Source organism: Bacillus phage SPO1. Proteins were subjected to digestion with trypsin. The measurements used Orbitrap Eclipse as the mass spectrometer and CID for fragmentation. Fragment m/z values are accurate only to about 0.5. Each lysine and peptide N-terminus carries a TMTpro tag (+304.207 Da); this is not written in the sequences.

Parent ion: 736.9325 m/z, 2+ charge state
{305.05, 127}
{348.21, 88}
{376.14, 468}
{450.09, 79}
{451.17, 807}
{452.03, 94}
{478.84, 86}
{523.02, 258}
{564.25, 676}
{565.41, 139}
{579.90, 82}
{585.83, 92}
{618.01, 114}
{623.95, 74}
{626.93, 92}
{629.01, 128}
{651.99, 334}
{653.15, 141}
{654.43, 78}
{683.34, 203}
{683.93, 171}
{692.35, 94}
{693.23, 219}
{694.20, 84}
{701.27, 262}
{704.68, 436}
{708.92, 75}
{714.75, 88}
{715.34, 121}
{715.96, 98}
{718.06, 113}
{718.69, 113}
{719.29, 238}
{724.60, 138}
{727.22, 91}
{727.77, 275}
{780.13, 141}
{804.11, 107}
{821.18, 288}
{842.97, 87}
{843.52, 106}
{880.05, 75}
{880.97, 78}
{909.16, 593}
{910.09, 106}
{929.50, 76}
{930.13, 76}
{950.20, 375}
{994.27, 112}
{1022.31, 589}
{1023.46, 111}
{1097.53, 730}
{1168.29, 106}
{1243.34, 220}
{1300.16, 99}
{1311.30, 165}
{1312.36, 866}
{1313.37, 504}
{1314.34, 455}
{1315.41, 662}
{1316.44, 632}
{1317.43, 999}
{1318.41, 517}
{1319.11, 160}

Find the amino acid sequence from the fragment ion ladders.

Taking the precursor at m/z 736.9325 with its charge of 2+, we get a neutral mass of 1471.850 Da.

y series, read from the C-terminus, beginning at water plus a proton (19.018):
y1 451.17: +432.15 = K(+304.21)
y2 564.25: +113.08 = L/I
y3 693.23: +128.98 = E
y4 821.18: +127.95 = Q
y5 950.20: +129.02 = E
y6 1097.53: +147.33 = F
From the end of the y ladder to the whole peptide (MH+): 375.33 = A with the terminal +304.21

b ladder, starting at 1.007 for a proton, read from the N-terminus:
b1 376.14: +375.13 = A with the terminal +304.21
b2 523.02: +146.88 = F
b3 651.99: +128.97 = E
b4 780.13: +128.14 = Q
b5 909.16: +129.03 = E
b6 1022.31: +113.15 = L/I
From the final b ion to the whole peptide (MH+ minus water): 432.54 = K(+304.21)

Record: peptide AFEQELK, matched; mass 1471.853 Da, calculated. Caveat: nothing in these steps tells L from I.

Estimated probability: 0.99
Peak assignments: 348.21 a1, 376.14 b1, 451.17 y1, 452.03 y1 M+1, 523.02 b2, 564.25 y2, 565.41 y2 M+1, 623.95 a3, 651.99 b3, 653.15 b3 M+1, 693.23 y3, 694.20 y3 M+1, 727.77 precursor-H2O^2, 780.13 b4, 821.18 y4, 909.16 b5, 910.09 b5 M+1, 950.20 y5, 1022.31 b6, 1023.46 b6 M+1, 1097.53 y6